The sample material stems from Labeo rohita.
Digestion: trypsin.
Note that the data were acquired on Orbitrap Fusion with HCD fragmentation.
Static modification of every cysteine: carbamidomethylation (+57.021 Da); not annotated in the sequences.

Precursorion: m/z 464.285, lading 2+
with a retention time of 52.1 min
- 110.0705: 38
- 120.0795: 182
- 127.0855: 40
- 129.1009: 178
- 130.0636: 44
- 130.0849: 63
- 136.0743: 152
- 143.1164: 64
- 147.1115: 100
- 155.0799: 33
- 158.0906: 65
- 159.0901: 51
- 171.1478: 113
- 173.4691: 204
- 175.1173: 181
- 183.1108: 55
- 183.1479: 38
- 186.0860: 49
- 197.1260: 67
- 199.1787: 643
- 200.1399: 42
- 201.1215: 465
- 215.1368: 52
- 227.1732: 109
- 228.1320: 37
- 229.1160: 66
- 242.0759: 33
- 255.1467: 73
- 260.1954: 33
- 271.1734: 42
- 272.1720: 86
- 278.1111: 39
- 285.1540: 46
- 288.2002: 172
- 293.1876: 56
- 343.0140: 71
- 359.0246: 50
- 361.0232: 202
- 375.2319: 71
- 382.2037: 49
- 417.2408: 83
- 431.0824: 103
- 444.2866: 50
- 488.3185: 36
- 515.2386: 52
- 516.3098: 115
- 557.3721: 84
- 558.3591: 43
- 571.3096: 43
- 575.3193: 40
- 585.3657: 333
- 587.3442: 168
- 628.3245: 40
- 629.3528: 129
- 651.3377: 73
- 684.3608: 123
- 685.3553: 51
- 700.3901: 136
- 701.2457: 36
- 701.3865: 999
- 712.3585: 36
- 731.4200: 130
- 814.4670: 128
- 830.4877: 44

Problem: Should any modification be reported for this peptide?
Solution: No reportable modification.

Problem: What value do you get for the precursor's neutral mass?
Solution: A neutral mass of 926.555 Da follows from (m/z − 1.00728) × 2.

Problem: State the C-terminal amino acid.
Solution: The residue is arginine (R).

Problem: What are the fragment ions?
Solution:
175.1173  y1 +R
288.2002  y2 +L
417.2408  y3 +E
516.3098  y4 +V
587.3442  y5 +A
701.3865  y6 +N
814.4670  y7 +I
227.1732  b2 +LI
158.0906  y1-NH3
271.1734  y2-NH3
684.3608  y6-NH3
199.1787  a2
285.1540  int NAV

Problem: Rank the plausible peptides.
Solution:
1. LINAVELR [confident]

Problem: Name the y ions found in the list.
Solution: y1, y2, y3, y4, y5, y6 and y7.

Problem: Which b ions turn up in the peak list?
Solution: b2.

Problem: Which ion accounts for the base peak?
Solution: Identity of m/z 701.3865: y6 - the last 6 residues (NAVELR), charge 1+.